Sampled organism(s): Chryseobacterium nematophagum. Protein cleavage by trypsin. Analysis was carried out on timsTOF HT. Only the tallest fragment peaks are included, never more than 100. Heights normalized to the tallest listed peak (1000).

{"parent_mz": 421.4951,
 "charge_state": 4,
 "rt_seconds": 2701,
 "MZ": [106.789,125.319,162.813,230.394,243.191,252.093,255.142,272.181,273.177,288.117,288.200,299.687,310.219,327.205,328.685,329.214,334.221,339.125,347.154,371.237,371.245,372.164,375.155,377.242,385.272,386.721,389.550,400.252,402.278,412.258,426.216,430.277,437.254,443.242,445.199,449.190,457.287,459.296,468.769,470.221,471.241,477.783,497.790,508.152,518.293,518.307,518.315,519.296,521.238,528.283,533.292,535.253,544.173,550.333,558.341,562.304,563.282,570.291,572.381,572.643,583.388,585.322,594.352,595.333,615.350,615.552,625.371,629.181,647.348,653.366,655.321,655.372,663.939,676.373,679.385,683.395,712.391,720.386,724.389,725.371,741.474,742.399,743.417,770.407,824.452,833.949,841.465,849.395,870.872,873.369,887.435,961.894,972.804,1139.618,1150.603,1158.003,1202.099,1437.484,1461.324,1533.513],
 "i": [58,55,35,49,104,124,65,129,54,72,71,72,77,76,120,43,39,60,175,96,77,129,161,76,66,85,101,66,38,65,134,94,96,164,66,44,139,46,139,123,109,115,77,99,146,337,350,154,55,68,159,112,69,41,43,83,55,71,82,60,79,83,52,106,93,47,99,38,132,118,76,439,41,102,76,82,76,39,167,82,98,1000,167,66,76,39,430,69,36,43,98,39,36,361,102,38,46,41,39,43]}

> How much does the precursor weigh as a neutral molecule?
That works out to 1681.951 Da: (m/z − 1.00728) × 4.

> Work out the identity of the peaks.
371.24,y_3
518.31,y_4
655.37,y_5
742.40,y_6
841.47,y_7
477.78,y_8++
272.18,b_5++
255.14,y_2-NH3
724.39,y_6-H2O
725.37,y_6-NH3
824.45,y_7-NH3
468.77,y_8-H2O++
533.29,y_9-H2O++
562.30,y_10-NH3++
712.39,b_7-NH3
288.12,internal TGE
372.16,internal SHF
437.25,internal LVSH

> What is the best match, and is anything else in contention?
IKLSTGELVSHFVPR (prob. 0.99)